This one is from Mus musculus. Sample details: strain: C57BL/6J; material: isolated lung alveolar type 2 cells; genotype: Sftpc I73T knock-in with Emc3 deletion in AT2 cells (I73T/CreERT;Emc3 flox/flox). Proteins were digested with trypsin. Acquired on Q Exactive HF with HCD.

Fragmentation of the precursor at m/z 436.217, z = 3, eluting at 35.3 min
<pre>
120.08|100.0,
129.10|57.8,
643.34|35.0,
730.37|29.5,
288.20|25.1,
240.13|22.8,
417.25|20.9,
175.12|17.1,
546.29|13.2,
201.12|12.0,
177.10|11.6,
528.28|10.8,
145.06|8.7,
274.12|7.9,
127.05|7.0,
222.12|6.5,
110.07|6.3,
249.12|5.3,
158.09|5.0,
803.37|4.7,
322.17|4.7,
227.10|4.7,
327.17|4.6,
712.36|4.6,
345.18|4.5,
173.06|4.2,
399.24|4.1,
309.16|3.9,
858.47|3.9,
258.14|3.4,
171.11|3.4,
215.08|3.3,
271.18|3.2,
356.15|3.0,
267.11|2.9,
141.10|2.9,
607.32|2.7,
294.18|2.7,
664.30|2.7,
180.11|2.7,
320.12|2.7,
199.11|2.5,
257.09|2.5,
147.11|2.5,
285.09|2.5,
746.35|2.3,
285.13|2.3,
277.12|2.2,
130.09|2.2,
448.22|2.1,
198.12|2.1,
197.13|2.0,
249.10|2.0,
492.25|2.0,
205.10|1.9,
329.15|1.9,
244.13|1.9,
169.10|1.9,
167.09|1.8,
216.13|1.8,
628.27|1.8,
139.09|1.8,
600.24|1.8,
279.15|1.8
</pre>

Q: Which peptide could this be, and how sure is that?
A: DGFEKSPEELR, 99%

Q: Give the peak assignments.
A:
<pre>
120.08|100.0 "immonium F",
129.10|57.8 "?",
643.34|35.0 "y5",
730.37|29.5 "y6",
288.20|25.1 "y2",
240.13|22.8 "internal EK-H2O",
417.25|20.9 "y3",
175.12|17.1 "y1",
546.29|13.2 "y4",
201.12|12.0 "?",
177.10|11.6 "internal GF-CO",
528.28|10.8 "y4-H2O",
145.06|8.7 "a2",
274.12|7.9 "?",
127.05|7.0 "?",
222.12|6.5 "?",
110.07|6.3 "?",
249.12|5.3 "internal FE-CO",
158.09|5.0 "y1-NH3",
803.37|4.7 "?",
322.17|4.7 "y5²⁺",
227.10|4.7 "internal PE",
327.17|4.6 "internal EKS-H2O",
712.36|4.6 "y6-H2O",
345.18|4.5 "internal EKS",
173.06|4.2 "b2",
399.24|4.1 "y3-H2O",
309.16|3.9 "?",
858.47|3.9 "y7",
258.14|3.4 "internal EK",
171.11|3.4 "?",
215.08|3.3 "?",
271.18|3.2 "y2-NH3",
356.15|3.0 "internal PEE",
267.11|2.9 "?",
141.10|2.9 "?",
607.32|2.7 "?",
294.18|2.7 "?",
664.30|2.7 "b6",
180.11|2.7 "?",
320.12|2.7 "b3",
199.11|2.5 "internal PE-CO",
257.09|2.5 "?",
147.11|2.5 "?",
285.09|2.5 "?",
746.35|2.3 "?",
285.13|2.3 "?",
277.12|2.2 "internal FE",
130.09|2.2 "?",
448.22|2.1 "?",
198.12|2.1 "internal KS-H2O",
197.13|2.0 "?",
249.10|2.0 "?",
492.25|2.0 "internal FEKS",
205.10|1.9 "internal GF",
329.15|1.9 "?",
244.13|1.9 "?",
169.10|1.9 "?",
167.09|1.8 "?",
216.13|1.8 "internal KS",
628.27|1.8 "?",
139.09|1.8 "?",
600.24|1.8 "?",
279.15|1.8 "?"
</pre>